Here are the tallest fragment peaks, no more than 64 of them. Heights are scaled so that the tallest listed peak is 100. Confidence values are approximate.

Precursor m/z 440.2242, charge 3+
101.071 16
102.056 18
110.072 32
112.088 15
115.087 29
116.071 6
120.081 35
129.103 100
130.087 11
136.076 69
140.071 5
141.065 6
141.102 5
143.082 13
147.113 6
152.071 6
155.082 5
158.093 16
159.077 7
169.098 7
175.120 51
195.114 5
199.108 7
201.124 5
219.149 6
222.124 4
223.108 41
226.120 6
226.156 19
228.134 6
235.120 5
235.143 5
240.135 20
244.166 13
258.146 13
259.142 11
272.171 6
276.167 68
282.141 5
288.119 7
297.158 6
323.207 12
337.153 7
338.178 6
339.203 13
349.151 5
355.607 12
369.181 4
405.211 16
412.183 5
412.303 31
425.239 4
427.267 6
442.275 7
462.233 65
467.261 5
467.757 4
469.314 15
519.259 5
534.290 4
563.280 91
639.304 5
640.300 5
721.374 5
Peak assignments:
ion	m/z
y1 +R	175.120
y2 +T	276.167
y3 +E	405.211
y4 +G	462.233
y5 +T	563.280
y5(2+)	282.141
b2 +EK	258.146
y1-17	158.093
y2-17	259.142
y4-17(2+)	223.108
b2-18	240.135
b3-18	339.203
b4-18	467.261
b6-17	640.300
a1	102.056
int(TG-18)	141.065
int(TG)	159.077
int(VT)	201.124
int(VQ)	228.134
int(TGE)	288.119
imm(Q)	101.071
imm(R-17)	112.088
Peptide matches:
- EKVQDGVTGETR | near certain
Modified residues: none; From protein: Protein kinase gsk3 (prk-1, V5ILY7); Neutral mass: 1317.651 Da

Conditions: Sampled organism(s): Neurospora crassa. The sample: strain: FGSC 2489; genotype: wild type; medium: Vogel's salts, pre-grown on 2% sucrose; treatment: cellobiose; dose: 0.5%; time: 2 minute. Cleaved with trypsin. Run on Q Exactive.